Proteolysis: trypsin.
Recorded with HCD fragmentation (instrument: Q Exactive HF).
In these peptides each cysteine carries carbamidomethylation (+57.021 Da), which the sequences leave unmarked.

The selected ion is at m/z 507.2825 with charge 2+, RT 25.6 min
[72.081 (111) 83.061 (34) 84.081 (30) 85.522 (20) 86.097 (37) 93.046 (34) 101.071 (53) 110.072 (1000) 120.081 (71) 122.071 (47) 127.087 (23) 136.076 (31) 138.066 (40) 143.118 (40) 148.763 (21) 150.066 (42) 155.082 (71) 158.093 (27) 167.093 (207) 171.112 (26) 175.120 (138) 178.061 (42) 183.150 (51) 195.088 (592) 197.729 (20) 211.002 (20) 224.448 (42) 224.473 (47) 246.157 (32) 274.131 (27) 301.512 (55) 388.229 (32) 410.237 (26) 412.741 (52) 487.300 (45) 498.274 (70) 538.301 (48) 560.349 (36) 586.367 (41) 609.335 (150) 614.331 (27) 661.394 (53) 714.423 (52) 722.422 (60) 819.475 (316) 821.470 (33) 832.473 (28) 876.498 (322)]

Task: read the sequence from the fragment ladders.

For precursor m/z 507.2825 and charge 2+: neutral mass 1012.550 Da.

y-ion series, C-terminus onward, starting at 19.018 (water plus a proton):
y1 175.120: +156.102 = R
y 538.301: +363.181 = a stretch of undetermined residues
y 609.335: +71.034 = A
y 722.422: +113.087 = L/I
y 819.475: +97.053 = P
y 876.498: +57.023 = G
Last y -> MH+ (whole peptide): 137.06 = H

Partial sequence: HGPLA[gap 363.181]R. L stands for leucine or isoleucine, which have the same mass.

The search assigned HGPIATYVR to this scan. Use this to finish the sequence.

Gap 363.181 -> TYV (363.179)
Total: 1012.545 Da calculated, 1012.550 Da from the precursor.

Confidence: 99%
Ion assignments:
m/z 175.120: y1
m/z 538.301: y4
m/z 609.335: y5
m/z 722.422: y6
m/z 819.475: y7
m/z 410.237: y7++
m/z 876.498: y8
m/z 195.088: b2
m/z 158.093: y1-NH3
m/z 274.131: b3-H2O
m/z 167.093: a2
m/z 498.274: parent-H2O++
m/z 127.087: int GP-CO
m/z 155.082: int GP
m/z 72.081: immonium V
m/z 86.097: immonium L/I
m/z 110.072: immonium H
m/z 136.076: immonium Y